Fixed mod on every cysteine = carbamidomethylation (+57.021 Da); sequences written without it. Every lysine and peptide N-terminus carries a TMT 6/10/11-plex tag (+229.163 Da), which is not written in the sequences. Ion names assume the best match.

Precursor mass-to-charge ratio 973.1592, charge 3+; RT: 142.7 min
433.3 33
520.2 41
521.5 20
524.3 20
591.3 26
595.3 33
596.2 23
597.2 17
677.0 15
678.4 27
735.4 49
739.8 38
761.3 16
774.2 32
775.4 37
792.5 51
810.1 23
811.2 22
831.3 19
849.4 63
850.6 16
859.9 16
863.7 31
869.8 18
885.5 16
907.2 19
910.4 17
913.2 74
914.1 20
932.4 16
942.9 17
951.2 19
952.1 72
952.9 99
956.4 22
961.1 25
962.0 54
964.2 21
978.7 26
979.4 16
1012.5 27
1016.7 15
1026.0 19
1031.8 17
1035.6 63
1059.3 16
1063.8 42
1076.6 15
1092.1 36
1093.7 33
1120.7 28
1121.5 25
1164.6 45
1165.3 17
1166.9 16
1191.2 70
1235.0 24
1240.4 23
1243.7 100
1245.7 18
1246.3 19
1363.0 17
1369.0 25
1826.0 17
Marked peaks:
ion	m/z
y2	433.3
y3	520.2
b2	524.3
y4	591.3
b3	595.3
y5	678.4
y6	735.4
y14 2+	775.4
y7	792.5
y15-H2O 2+	810.1
y8-H2O	831.3
y8	849.4
y8 13C	850.6
b13 2+	863.7
b14 2+	913.2
b15 2+	978.7
b16-H2O 2+	1026.0
b17 2+	1063.8
y10-NH3	1076.6
b18 2+	1092.1
y10	1093.7
b19 2+	1120.7
ID: FFAPCVSQDSPM[Oxidation]LVMLGGGSASGK, very high, 98%
Elemental formula: C122[13C]8H207N29[15N]2O38S3
Monoisotopic mass: 2916.4590 Da
Cleavages seen: 13 of 23
Species: Paratrimastix pyriformis
Precursor neutral mass: 2916.456 Da
Residues the ladder does not order: F1-F2, P4-S10, P11-L13, G23-K24

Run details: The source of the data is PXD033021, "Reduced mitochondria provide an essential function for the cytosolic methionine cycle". The material is from Paratrimastix pyriformis. The study maps the subcellular proteome of the free-living anaerobic flagellate Paratrimastix pyriformis, which has reduced mitochondria, using LOPIT. Differential centrifugation fractions were TMT-labelled, pooled into one multiplex and split into high-pH reversed-phase fractions, to assign proteins to organelles including those of one-carbon folate metabolism. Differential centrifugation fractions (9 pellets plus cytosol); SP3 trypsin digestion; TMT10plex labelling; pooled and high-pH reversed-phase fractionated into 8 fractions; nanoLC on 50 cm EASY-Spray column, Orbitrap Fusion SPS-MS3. Sample conditions: material: cells; tmt channels: differential centrifugation subcellular fractions (LOPIT). Enzyme: trypsin. Spectra were recorded on Orbitrap Fusion using CID fragmentation. MS2 resolution: low (0.5 m/z tolerance).